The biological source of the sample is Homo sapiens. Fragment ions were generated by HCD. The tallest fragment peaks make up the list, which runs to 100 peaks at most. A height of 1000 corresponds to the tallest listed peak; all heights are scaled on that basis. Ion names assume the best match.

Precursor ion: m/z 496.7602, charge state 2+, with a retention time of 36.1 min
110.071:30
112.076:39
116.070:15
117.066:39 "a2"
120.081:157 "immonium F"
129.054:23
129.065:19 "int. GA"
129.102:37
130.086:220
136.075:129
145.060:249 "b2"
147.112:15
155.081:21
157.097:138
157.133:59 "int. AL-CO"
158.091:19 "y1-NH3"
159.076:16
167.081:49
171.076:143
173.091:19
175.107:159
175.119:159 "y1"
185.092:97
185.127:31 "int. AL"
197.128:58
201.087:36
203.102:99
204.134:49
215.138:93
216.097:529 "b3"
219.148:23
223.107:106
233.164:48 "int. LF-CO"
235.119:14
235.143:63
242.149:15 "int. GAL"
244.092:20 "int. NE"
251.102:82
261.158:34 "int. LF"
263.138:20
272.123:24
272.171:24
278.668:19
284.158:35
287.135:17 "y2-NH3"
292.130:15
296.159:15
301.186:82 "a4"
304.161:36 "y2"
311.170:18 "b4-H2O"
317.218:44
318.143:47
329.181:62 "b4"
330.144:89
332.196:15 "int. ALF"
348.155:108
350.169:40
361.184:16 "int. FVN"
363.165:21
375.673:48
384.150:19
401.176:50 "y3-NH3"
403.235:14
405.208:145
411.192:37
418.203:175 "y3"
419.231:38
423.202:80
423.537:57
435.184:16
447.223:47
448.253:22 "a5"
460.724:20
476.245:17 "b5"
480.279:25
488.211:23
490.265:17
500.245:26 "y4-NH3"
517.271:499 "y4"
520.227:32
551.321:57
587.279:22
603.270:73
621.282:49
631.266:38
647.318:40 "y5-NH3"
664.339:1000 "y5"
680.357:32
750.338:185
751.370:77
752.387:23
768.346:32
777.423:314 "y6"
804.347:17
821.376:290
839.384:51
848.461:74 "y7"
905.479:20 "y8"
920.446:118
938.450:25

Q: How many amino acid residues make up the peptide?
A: The peptide is 9 residues long.

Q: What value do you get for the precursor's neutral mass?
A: The calculation (m/z − 1.00728) × 2 returns 991.506 Da.

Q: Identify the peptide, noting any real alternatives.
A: SGALFVNER [0.99]